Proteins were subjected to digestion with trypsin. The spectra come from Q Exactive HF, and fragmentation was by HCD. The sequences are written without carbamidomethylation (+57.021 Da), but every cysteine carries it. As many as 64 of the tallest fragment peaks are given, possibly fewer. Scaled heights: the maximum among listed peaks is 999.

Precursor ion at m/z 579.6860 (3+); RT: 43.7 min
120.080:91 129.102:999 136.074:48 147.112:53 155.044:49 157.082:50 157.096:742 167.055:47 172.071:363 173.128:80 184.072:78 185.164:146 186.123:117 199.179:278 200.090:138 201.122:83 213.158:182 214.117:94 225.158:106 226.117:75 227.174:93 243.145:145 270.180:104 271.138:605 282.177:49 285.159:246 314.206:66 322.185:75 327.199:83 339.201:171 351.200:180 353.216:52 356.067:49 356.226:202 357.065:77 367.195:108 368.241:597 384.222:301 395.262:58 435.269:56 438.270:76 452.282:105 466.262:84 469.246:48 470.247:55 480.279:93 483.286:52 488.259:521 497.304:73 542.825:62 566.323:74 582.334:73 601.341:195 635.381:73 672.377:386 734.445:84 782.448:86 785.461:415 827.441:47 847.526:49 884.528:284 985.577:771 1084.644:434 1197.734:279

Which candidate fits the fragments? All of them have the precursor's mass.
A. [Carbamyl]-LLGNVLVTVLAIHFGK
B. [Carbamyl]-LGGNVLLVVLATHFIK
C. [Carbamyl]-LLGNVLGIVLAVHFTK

Option A.

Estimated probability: 85%
Peaks accounted for: a1 129.102, y9 985.577, b1 157.096, int. GNV 271.138, y4 488.259, y10 1084.644, y7 785.461, y6 672.377, int. GN 172.071, int. LGNV 384.222, y8 884.528, y11 1197.734, y5 601.341, int. VL 213.158, y3 351.200, int. VL-CO 185.164, y2-H2O 186.123, b2 270.180, int. NV 214.117, F immonium 120.080, int. VT 201.122, b3 327.199, int. VT-CO 173.128, int. AIH 322.185, b6-H2O 635.381, int. LVT 314.206, y10 2+ 542.825, int. LAIH 435.269, y4-H2O 470.247, y1 147.112